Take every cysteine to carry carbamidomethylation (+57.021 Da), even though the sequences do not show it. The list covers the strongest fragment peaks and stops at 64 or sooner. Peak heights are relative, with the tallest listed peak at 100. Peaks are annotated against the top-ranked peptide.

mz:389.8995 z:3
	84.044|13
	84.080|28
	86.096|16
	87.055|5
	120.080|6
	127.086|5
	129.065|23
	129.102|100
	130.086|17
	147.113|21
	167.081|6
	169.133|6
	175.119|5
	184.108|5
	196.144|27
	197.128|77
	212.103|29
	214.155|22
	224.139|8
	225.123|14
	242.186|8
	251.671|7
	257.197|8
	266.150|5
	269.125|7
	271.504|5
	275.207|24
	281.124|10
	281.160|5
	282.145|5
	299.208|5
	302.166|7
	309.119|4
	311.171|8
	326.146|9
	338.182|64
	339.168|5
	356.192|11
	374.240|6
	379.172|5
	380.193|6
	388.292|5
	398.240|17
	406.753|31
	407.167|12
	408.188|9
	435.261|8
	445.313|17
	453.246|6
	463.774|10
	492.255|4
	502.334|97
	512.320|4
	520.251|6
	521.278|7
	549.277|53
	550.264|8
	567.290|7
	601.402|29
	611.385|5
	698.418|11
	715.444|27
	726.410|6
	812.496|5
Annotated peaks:
mz,ion
147.113,y1
275.207,y2
388.292,y3
445.313,y4
502.334,y5
251.671,y5²⁺
601.402,y6
715.444,y7
812.496,y8
406.753,y8²⁺
435.261,y9²⁺
463.774,y10²⁺
356.192,b4
453.246,b5
567.290,b6
129.102,y1-H2O
130.086,y1-NH3
257.197,y2-H2O
698.418,y7-NH3
398.240,y8-NH3²⁺
224.139,b2-H2O
225.123,b2-NH3
281.160,b3-H2O
282.145,b3-NH3
338.182,b4-H2O
339.168,b4-NH3
549.277,b6-H2O
550.264,b6-NH3
214.155,a2
184.108,internal-PN-CO
212.103,internal-PN
242.186,internal-LK
269.125,internal-GPN
299.208,internal-GLK
311.171,internal-PNV
326.146,internal-GGPN
84.044,immonium Q-NH3
84.080,immonium K-NH3
86.096,immonium L/I
87.055,immonium N
Putative peptide: QIGGPNVGGLKK - 99%
Molecular formula: C51H90N16O15 | Mass error: -0.4 ppm | Explained intensity: 75% | Cleavages seen: 10 of 11 | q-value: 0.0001 | Taxon: Pisum sativum | Stretches of unproven order: Q1-I2

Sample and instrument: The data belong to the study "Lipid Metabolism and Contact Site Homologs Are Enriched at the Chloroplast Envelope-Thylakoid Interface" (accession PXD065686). The biological source of the sample is Lathyrus oleraceus. Proteins were digested with trypsin. Mass spectrometer: Orbitrap Eclipse.